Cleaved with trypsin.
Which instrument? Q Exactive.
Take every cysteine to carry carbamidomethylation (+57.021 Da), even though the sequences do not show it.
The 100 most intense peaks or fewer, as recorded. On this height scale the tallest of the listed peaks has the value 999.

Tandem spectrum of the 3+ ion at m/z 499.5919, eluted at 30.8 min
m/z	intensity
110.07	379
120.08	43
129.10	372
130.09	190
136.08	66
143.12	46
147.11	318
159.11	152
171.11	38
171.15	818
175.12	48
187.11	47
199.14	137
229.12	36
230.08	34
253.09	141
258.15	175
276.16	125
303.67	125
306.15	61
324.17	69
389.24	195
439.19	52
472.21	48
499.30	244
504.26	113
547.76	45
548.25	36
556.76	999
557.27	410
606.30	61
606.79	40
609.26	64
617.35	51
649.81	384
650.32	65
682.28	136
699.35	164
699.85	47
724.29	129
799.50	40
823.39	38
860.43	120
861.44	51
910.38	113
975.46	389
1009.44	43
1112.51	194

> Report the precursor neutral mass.
1495.754 Da, which is the difference m/z − 1.00728 multiplied by 3.

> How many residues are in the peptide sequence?
Its length is 13 residues.

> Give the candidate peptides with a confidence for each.
#1 VVSVHDNEIDLEK, 0.99

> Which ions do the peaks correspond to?
110.07 is imm. H | 129.10 is y1-18 | 130.09 is y1-17 | 147.11 is y1 | 159.11 is internal VS-28 | 171.15 is a2 | 187.11 is internal VS | 199.14 is b2 | 229.12 is internal ID | 230.08 is internal DN | 253.09 is internal HD | 258.15 is y2-18 | 276.16 is y2 | 306.15 is internal SVH-18 | 324.17 is internal SVH | 389.24 is y3 | 439.19 is internal SVHD | 472.21 is internal DNEI | 504.26 is y4 | 547.76 is y9-18^2+ | 548.25 is y9-18^2+ iso1 | 556.76 is y9^2+ | 557.27 is y9^2+ iso1 | 606.30 is y10^2+ | 617.35 is y5 | 649.81 is y11^2+ | 650.32 is y11^2+ iso1 | 699.35 is y12^2+ | 699.85 is y12^2+ iso1 | 860.43 is y7 | 861.44 is y7 iso1 | 975.46 is y8 | 1112.51 is y9